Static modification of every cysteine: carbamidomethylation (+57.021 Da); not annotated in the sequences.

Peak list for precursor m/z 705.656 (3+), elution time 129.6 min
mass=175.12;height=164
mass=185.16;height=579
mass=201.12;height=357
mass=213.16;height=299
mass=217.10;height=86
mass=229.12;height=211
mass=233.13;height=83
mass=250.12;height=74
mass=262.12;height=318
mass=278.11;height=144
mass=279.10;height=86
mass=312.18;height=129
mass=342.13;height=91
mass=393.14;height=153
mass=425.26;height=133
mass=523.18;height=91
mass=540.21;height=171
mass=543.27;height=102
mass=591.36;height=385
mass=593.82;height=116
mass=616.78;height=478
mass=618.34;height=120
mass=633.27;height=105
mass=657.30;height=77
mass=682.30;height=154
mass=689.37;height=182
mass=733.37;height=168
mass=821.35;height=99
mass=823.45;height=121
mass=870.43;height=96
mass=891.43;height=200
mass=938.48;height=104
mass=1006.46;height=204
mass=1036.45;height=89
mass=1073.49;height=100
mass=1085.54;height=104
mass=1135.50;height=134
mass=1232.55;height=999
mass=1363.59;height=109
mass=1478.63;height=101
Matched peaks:
- y1, 175.12
- y2, 312.18
- y3, 425.26
- y5, 689.37
- y7, 891.43
- y8, 1006.46
- y9, 1135.50
- y10, 1232.55
- y10 2+, 616.78
- y11, 1363.59
- y11 2+, 682.30
- y12, 1478.63
- y13 2+, 821.35
- b2, 213.16
- a2, 185.16
- internal NY-CO, 250.12
- internal FN, 262.12
- internal NY, 278.11
- internal YD, 279.10
- internal PED, 342.13
- internal NYD, 393.14
- internal FNYD, 540.21
Top candidate: IVFNYDMPEDSDTYLHR [99%]
Modifications: none | Bonds covered: 12 of 16 | Residues the ladder does not order: I1-V2, F3-N4, S11-D12, T13-Y14

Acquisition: Sampled organism(s): Homo sapiens. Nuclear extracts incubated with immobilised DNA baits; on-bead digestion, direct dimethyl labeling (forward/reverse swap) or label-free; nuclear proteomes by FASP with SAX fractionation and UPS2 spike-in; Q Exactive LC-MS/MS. Conditions of this sample: material: peripheral blood mononuclear cell nuclear extract; treatment: none (nuclear proteome); extract: nuclear extract, FASP digest; method: label-free, SAX fractionation; fraction: SAX pH 3. The peptide ions were fragmented by HCD.